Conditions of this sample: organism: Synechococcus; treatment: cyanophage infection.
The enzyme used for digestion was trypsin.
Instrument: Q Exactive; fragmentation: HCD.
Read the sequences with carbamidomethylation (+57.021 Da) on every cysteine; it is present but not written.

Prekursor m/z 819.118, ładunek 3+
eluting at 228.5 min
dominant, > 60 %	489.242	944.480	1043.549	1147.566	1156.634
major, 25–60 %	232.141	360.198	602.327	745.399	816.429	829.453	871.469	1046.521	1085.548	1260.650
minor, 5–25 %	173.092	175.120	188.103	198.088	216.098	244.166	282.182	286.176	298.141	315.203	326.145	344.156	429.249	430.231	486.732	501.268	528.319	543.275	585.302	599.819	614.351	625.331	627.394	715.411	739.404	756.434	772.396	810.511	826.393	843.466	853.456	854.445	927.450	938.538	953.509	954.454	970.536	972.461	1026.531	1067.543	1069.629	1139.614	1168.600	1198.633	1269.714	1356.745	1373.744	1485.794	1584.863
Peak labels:
- 175.12: y1 +R
- 232.14: y2 +G
- 360.20: y3 +Q
- 489.24: y4 +E
- 602.33: y5 +I
- 715.41: y6 +L
- 829.45: y7 +N
- 944.48: y8 +D
- 1043.55: y9 +V
- 1156.63: y10 +L
- 1269.71: y11 +L
- 1356.75: y12 +S
- 1485.79: y13 +E
- 1584.86: y14 +V
- 216.10: b2 +NT
- 344.16: b3 +Q
- 625.33: b6 +PAL
- 772.40: b7 +F
- 871.47: b8 +V
- 970.54: b9 +V
- 585.30: y5-NH3
- 927.45: y8-NH3
- 1026.53: y9-NH3
- 1139.61: y10-NH3
- 198.09: b2-H2O
- 326.15: b3-H2O
- 853.46: b8-H2O
- 854.45: b8-NH3
- 953.51: b9-NH3
- 1168.60: b11-H2O
- 188.10: a2
- 282.18: internal-PAL
- 429.25: internal-PALF
- 528.32: internal-PALFV
Interpretation: NTQPALFVVESLLVDNLIEQGR
ID confidence: 90%
Elemental formula: C109H179N29O35
Theoretical neutral mass: 2454.3118 Da
Observed mass: 2454.332 Da
Order taken from the database: N1-T2, P4-L6